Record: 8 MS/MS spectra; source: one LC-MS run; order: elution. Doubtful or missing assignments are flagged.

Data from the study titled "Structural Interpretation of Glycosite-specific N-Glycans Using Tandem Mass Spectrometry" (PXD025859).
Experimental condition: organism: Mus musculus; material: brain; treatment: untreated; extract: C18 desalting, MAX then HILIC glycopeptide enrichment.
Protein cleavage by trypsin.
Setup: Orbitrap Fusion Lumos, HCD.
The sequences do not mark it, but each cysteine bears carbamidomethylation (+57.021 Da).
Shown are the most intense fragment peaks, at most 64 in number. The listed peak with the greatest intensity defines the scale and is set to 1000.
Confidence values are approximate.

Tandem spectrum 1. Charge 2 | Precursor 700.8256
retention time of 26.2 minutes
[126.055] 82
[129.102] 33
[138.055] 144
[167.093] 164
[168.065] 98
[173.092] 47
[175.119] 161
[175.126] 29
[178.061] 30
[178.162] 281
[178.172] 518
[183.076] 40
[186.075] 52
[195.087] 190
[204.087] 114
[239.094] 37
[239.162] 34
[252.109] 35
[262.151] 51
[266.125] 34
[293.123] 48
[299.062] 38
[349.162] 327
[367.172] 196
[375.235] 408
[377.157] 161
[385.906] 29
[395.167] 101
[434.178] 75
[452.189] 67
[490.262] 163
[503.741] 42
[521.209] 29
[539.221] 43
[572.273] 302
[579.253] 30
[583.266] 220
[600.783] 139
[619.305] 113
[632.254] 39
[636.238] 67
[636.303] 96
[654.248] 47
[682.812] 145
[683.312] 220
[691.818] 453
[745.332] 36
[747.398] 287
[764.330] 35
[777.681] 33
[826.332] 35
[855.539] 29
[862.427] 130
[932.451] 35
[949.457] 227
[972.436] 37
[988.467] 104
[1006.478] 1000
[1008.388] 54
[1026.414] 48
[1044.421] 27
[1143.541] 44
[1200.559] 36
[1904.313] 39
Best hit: EAGHGSDKEDISR (0.99)
Mass error: +2.8 ppm
Peak identities: 175.119 is y1 +R, 262.151 is y2 +S, 375.235 is y3 +I, 490.262 is y4 +D, 619.305 is y5 +E, 747.398 is y6 +K, 862.427 is y7 +D, 949.457 is y8 +S, 1006.478 is y9 +G, 503.741 is y9++, 1143.541 is y10 +H, 572.273 is y10++, 1200.559 is y11 +G, 600.783 is y11++, 636.303 is y12++ +A, 395.167 is b4, 452.189 is b5 +G, 539.221 is b6 +S, 654.248 is b7 +D, 1026.414 is b10 +KED, 988.467 is y9-H2O, 183.076 is b2-H2O, 377.157 is b4-H2O, 434.178 is b5-H2O, 521.209 is b6-H2O, 636.238 is b7-H2O, 764.330 is b8-H2O, 173.092 is a2, 367.172 is a4, 691.818 is precursor-H2O++, 167.093 is int GH-CO, 195.087 is int GH, 252.109 is int GHG, 266.125 is int AGH

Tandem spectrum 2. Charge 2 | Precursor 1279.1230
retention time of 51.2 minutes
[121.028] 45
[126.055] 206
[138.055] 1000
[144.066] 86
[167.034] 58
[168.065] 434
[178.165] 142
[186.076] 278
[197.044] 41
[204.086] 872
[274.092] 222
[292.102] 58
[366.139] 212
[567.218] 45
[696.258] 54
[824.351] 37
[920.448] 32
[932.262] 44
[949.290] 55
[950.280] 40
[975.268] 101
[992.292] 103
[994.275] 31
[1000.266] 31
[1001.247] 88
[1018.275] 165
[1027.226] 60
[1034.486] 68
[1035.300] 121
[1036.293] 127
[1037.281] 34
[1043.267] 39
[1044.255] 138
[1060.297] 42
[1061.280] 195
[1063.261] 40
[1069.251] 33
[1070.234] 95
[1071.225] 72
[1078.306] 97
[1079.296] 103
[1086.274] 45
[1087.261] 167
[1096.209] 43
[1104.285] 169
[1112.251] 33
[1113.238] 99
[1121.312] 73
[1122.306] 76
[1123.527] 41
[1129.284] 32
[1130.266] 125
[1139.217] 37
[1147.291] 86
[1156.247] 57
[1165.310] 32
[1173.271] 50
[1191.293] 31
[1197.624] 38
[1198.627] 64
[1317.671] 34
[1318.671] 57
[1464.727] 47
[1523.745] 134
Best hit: NEGHEEKPLPPAQSQTQEGGPAAGK (0.60)
Peak identities: 1523.745 is y16, 567.218 is b5, 696.258 is b6 +E, 824.351 is b7 +K, 1034.486 is b9 +PL

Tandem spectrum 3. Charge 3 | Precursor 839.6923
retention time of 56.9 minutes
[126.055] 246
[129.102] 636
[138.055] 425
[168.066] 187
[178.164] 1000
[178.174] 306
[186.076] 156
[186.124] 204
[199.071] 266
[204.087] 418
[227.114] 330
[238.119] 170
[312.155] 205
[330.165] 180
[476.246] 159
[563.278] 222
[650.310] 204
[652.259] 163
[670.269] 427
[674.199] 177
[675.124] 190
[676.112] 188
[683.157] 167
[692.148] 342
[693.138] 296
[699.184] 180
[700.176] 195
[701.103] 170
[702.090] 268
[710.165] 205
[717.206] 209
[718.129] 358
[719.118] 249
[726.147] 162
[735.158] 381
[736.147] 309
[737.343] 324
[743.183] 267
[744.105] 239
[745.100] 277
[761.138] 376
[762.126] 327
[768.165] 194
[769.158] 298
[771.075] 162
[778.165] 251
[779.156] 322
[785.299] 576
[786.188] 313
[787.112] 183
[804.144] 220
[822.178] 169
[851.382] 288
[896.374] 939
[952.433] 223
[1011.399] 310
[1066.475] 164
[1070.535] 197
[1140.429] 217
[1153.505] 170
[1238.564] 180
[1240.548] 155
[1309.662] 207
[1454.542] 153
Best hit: (+42.01)-SSLGGGSQDAGGSSSSSNTNSSSGSGQK (0.90)
Mass error: +2.2 ppm
Peak identities: 476.246 is y5, 563.278 is y6 +S, 650.310 is y7 +S, 737.343 is y8 +S, 851.382 is y9 +N, 952.433 is y10 +T, 1066.475 is y11 +N, 1153.505 is y12 +S, 1240.548 is y13 +S, 330.165 is b3 +(+42.01)-SSL, 129.102 is y1-H2O, 199.071 is b2-H2O, 312.155 is b3-H2O

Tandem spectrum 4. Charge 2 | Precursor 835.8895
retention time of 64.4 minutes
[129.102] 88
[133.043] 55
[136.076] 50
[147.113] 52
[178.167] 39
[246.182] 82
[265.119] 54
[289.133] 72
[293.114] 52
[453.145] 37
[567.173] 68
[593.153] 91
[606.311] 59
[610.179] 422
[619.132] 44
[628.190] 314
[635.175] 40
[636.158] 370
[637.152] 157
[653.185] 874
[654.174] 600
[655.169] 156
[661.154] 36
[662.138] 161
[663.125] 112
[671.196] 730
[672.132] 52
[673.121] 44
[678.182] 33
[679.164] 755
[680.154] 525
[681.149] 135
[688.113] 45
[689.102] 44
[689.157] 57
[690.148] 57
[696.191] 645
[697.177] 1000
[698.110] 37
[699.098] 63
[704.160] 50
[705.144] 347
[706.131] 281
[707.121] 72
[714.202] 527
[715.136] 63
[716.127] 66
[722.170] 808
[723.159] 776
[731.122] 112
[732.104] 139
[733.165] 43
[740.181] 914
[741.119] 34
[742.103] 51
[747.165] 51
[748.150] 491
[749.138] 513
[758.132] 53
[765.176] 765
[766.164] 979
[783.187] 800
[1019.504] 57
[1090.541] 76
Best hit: YECKAANEVSSADVK (0.90)
Mass error: +1.6 ppm
Peak identities: 147.113 is y1 +K, 246.182 is y2 +V, 606.311 is y6, 1019.504 is y10, 1090.541 is y11 +A, 293.114 is b2 +YE, 453.145 is b3 +C, 129.102 is y1-H2O, 265.119 is a2, 133.043 is immonium C(cam), 136.076 is immonium Y

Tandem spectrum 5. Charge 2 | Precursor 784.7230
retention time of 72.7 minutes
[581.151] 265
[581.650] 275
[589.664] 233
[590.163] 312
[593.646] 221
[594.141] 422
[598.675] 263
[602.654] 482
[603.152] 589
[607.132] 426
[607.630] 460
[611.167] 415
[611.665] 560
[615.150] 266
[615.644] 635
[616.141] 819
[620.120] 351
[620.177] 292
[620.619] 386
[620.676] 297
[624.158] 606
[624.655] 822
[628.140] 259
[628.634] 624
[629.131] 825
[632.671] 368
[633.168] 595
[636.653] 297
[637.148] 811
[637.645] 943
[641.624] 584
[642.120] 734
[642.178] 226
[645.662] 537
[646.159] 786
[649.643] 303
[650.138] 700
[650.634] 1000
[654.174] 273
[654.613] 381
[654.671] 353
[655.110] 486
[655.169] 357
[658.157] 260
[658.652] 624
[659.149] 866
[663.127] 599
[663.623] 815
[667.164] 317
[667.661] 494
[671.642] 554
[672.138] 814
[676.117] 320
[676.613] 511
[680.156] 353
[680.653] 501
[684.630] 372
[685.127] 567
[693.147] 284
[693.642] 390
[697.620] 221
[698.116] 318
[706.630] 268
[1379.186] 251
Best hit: unknown

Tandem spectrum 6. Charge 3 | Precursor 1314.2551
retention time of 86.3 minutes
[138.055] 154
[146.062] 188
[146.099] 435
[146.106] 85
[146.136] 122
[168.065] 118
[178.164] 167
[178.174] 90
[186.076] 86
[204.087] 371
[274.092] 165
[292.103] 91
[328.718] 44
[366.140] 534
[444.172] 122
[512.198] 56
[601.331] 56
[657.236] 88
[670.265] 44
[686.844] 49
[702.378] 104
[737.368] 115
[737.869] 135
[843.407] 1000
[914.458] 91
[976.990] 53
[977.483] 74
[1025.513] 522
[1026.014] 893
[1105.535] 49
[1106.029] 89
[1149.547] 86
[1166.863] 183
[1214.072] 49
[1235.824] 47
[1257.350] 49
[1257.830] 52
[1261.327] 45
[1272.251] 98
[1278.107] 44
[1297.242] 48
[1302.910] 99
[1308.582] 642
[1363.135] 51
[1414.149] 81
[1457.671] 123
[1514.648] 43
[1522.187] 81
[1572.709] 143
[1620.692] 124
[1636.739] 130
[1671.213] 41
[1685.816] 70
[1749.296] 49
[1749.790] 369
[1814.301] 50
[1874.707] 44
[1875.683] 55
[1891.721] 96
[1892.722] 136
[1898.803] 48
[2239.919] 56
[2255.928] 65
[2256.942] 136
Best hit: QGEEPEGATESTGNQESCPPGIPDTGSASRPDTPGTAQK (0.90)
Mass error: +3.4 ppm
Peak identities: 601.331 is y6, 702.378 is y7 +T, 914.458 is y9 +PD, 686.844 is y14++, 737.368 is y15++ +T, 1685.816 is y17 +PD, 843.407 is y17++, 976.990 is y20++ +PGI, 1025.513 is y21++ +P, 1105.535 is y22++ +C, 1363.135 is y27++, 1749.296 is y35++, 444.172 is b4, 670.265 is b6 +PE, 1891.721 is b18, 2255.928 is b22, 1874.707 is b18-NH3, 1308.582 is precursor-NH3+++, 737.869 is y15++ iso1, 977.483 is y20++ iso1, 1026.014 is y21++ iso1, 1106.029 is y22++ iso1, 1892.722 is b18 iso1, 2256.942 is b22 iso1

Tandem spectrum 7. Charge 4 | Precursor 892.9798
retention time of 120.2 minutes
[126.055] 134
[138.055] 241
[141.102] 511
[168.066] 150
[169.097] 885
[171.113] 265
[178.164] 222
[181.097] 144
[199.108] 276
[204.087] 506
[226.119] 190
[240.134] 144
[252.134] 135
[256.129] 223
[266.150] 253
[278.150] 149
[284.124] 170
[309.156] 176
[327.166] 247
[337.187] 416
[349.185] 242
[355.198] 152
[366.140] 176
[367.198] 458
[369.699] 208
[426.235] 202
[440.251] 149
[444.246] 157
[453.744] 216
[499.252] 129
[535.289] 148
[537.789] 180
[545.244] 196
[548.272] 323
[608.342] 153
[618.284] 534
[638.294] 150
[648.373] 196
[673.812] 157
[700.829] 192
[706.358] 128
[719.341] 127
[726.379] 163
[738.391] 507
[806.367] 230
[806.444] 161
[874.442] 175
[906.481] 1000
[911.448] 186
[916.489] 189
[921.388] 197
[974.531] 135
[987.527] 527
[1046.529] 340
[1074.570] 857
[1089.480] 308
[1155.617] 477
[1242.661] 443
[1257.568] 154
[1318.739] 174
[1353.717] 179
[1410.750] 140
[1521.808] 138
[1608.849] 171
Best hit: APLPPSGPAQAPAPTPAPTQLPTPAPAPAPAPASGPGPR (0.90)
Mass error: +1.8 ppm
Peak identities: 738.391 is y8, 369.699 is y8++, 906.481 is y10 +PA, 453.744 is y10++, 1074.570 is y12 +PA, 537.789 is y12++, 1242.661 is y14 +PA, 1410.750 is y16 +PA, 1608.849 is y18 +PT, 169.097 is b2 +AP, 916.489 is b10, 987.527 is b11 +A, 1155.617 is b13 +PA, 1353.717 is b15 +PT, 1521.808 is b17 +PA, 141.102 is a2, 226.119 is int GPA, 240.134 is int APA, 252.134 is int PGP, 256.129 is int PAS, 266.150 is int PAP, 309.156 is int GPGP, 327.166 is int PTQ, 337.187 is int APAP, 367.198 is int PAPT, 440.251 is int PTQL, 535.289 is int PAPTPA, 608.342 is int PAPTQL

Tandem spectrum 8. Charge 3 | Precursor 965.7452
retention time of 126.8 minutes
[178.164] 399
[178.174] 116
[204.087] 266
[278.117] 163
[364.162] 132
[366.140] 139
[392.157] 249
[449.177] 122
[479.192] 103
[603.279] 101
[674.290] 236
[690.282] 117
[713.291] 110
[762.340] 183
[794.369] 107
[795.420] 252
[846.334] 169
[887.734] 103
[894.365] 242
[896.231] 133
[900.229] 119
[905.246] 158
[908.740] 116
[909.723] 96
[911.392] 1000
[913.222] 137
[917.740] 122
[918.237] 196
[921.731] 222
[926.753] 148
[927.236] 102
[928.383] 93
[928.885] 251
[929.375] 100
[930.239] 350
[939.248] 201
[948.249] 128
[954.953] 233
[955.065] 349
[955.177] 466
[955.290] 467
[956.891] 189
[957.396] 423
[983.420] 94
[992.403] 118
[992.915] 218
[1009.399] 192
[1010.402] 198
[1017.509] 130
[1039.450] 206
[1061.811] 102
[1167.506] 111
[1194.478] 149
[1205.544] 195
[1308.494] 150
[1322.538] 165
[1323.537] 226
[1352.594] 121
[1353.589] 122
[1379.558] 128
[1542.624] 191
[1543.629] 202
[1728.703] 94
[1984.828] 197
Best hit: SPEMSMQEDCIPDVAPMQTDEQTQK (0.60)
Peak identities: 1205.544 is y10, 603.279 is y10++, 794.369 is y14++, 1308.494 is b11